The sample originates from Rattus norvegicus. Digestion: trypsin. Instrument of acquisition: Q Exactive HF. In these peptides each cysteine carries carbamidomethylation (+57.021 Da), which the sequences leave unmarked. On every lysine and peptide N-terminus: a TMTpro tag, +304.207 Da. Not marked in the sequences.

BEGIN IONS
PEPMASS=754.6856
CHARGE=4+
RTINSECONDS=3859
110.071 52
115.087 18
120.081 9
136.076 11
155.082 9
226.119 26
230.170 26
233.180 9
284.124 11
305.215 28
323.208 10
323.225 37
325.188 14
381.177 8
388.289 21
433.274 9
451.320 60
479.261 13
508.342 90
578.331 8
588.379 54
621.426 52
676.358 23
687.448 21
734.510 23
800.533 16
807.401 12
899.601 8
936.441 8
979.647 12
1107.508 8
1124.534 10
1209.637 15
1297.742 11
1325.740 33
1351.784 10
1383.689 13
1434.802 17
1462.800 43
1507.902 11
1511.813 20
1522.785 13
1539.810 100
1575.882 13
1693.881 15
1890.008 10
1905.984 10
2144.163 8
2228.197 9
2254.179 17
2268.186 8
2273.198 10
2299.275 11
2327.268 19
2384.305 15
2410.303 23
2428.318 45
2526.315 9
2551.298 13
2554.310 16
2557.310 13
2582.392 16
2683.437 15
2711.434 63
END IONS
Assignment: GAGDAMENGKPGPVQVVLVHK
Estimated confidence: 99%
Competing matches: none close
Elemental formula: C115[13C]21H226N30[15N]6O37S
Mass error: -0.8 ppm
Cleavages seen: 13 of 20
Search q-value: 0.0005
Measured neutral mass: 3014.713 Da
Ions assigned: y1+ = 451.320, y2+ = 588.379, y3+ = 687.448, y4+ = 800.533, y5+ = 899.601, b2+ = 433.274, b5+ = 676.358, b6+ = 807.401, b7+ = 936.441, b9+ = 1107.508, b10+ = 1539.810, b12+ = 1693.881, b14+ = 1890.008, b10-NH3+ = 1522.785, a10+ = 1511.813, internal PVQ = 325.188, internal PGPVQ = 479.261, internal PGPVQV = 578.331, Imm-H = 110.071, intact tag = 305.215